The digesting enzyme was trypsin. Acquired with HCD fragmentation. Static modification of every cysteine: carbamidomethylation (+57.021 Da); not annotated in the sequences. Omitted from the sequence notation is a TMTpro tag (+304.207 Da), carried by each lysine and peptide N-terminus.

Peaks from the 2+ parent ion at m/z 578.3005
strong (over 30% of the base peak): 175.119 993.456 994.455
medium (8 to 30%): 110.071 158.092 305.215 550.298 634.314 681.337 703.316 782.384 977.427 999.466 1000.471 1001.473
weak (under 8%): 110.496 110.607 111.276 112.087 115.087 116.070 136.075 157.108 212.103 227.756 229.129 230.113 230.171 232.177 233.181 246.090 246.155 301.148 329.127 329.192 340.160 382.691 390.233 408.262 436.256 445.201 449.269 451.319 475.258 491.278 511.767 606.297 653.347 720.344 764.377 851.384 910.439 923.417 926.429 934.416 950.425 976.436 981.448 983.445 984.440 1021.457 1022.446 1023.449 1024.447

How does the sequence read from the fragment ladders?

The precursor at m/z 578.3005, charge 2+, has a neutral mass of 1154.586 Da.

y series, C-terminal residue first, counted from water plus a proton (19.018):
y1 175.119: +156.101 = R
y2 246.155: +71.036 = A
y4 475.258: +229.103 = a gap that fits Q + T (order open)
y5 606.297: +131.039 = M
y6 720.344: +114.047 = N
Gap from the last y ion to MH+: 435.25 = M with the terminal +304.21

b ions: N-terminus first, starting mass one proton (1.007):
b1 436.256: +435.249 = M with the terminal +304.21
b2 550.298: +114.042 = N
b3 681.337: +131.039 = M
b4 782.384: +101.047 = T
b5 910.439: +128.055 = Q
Taking water and the last b ion from MH+ leaves 227.14 = a gap that fits A + R, or L/I + N, or Q + V (order open)

The matched sequence, MNMTQAR, has a theoretical mass of 1154.586 Da.

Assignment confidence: 99%
Fragment matches: y(1) = 175.119; y(2) = 246.155; y(4) = 475.258; y(5) = 606.297; y(6) = 720.344; b(1) = 436.256; b(2) = 550.298; b(3) = 681.337; b(4) = 782.384; b(5) = 910.439; y(1)-H2O = 157.108; y(1)-NH3 = 158.092; y(2)-NH3 = 229.129; y(6)-NH3 = 703.316; b(4)-H2O = 764.377; a(1) = 408.262; a(3) = 653.347; int. TQA = 301.148; imm(R-NH3) = 112.087; intact tag = 305.215